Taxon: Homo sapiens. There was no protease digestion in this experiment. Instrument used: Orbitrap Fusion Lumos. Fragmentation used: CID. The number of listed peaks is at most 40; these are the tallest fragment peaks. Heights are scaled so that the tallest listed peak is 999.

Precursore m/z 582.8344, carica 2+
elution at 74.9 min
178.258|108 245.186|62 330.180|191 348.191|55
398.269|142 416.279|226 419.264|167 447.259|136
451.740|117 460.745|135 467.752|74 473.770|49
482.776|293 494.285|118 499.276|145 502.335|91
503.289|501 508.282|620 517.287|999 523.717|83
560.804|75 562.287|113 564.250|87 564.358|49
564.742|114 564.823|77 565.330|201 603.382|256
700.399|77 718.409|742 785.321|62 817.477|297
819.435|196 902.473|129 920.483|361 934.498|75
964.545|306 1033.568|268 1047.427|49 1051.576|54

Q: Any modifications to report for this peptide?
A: The answer is no.

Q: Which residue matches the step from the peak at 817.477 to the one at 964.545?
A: The separation is 147.068, consistent with phenylalanine (F) at residue mass 147.068.

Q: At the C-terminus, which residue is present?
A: L/I = leucine or isoleucine.

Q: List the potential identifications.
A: LSFVDTRTLL
Reliability: almost certain

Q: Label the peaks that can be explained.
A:
245.186	y2
330.180	b3-H2O
348.191	b3
419.264	a4
447.259	b4
451.740	b8-H2O++
460.745	b8++
473.770	y8-H2O++
482.776	y8++
502.335	y4
508.282	b9-H2O++
517.287	b9++
562.287	b5
603.382	y5
700.399	y6-H2O
718.409	y6
817.477	y7
819.435	b7
902.473	b8-H2O
920.483	b8
964.545	y8
1033.568	b9
1051.576	y9